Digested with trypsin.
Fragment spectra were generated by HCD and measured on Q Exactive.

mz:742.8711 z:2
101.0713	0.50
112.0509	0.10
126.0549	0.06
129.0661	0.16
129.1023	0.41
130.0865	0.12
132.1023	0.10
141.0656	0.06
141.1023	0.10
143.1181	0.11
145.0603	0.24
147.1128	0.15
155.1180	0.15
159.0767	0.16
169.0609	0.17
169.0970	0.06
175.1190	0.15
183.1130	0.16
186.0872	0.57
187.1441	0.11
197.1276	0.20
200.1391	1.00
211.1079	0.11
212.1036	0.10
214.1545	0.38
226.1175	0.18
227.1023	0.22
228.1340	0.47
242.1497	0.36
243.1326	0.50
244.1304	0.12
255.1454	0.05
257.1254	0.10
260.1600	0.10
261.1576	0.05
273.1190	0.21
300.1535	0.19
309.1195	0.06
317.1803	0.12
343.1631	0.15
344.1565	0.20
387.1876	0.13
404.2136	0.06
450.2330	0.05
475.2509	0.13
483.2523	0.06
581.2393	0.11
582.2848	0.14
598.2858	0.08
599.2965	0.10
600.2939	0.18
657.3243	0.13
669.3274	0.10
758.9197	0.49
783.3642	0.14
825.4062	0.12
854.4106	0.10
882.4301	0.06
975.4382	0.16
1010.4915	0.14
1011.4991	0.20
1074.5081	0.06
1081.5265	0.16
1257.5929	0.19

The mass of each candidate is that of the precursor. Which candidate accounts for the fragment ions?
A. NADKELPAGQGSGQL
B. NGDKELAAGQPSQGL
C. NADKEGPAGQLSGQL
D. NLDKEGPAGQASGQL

D: NLDKEGPAGQASGQL. Matched fragment ions of the b and y series: 6 for A, 5 for B, 7 for C and 14 for D.

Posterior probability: 0.99
Assignments:
imm. Q: 101.0713
y1: 132.1023
a2: 200.1391
b2-17: 211.1079
int(GPA): 226.1175
b2: 228.1340
y2-18: 242.1497
y2-17: 243.1326
int(AGQ): 257.1254
y2: 260.1600
int(SGQ): 273.1190
y3-17: 300.1535
y3: 317.1803
b3: 343.1631
int(GQAS): 344.1565
y4-17: 387.1876
y4: 404.2136
y5: 475.2509
b5-18: 582.2848
b5: 600.2939
b6: 657.3243
b8: 825.4062
b9: 882.4301
b10: 1010.4915
b11: 1081.5265
y13: 1257.5929